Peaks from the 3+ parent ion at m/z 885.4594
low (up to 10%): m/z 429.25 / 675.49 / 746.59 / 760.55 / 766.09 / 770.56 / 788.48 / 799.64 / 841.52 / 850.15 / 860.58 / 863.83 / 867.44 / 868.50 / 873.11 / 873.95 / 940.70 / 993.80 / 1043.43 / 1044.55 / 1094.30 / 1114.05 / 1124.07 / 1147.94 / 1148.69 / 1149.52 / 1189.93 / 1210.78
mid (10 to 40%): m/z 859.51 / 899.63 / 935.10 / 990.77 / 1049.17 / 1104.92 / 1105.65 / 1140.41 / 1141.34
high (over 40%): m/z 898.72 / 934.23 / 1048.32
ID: EFVAIDIAPTGPSQTSSEHGVTIVAK
ID confidence: 90%
Modifications: none; Theoretical neutral mass: 2653.3599 Da; Precursor mass error: -1.3 ppm; Taxon: Clostridioides difficile; Order not fixed by the main ion series: E1-F2, G11-K26
Fragment annotation: {"799.64": "y(16) 2+", "850.15": "y(17) 2+", "898.72": "y(18) 2+", "934.23": "y(19) 2+", "990.77": "y(20) 2+", "1048.32": "y(21) 2+", "1104.92": "y(22) 2+", "1140.41": "y(23) 2+", "1189.93": "y(24) 2+", "675.49": "b(6)", "788.48": "b(7)", "859.51": "b(8)", "429.25": "b(4)-H2O", "770.56": "b(7)-H2O", "860.58": "b(8) 13C"}

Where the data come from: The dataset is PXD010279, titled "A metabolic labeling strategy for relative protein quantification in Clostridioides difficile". Species: Clostridioides difficile 630. Recorded for this sample: strain: 630Δerm; material: cells; extract: cytosolic protein fraction; medium: brain heart infusion (BHI) complex medium; time: late exponential phase; internal standard: 15N-labelled cells grown on 15N-CDCM. Proteins were cut into peptides with trypsin. Mass spectrometer: LTQ Orbitrap Velos. Fragmentation method: CID. Fragments were measured at unit resolution, so match them within 0.5 m/z.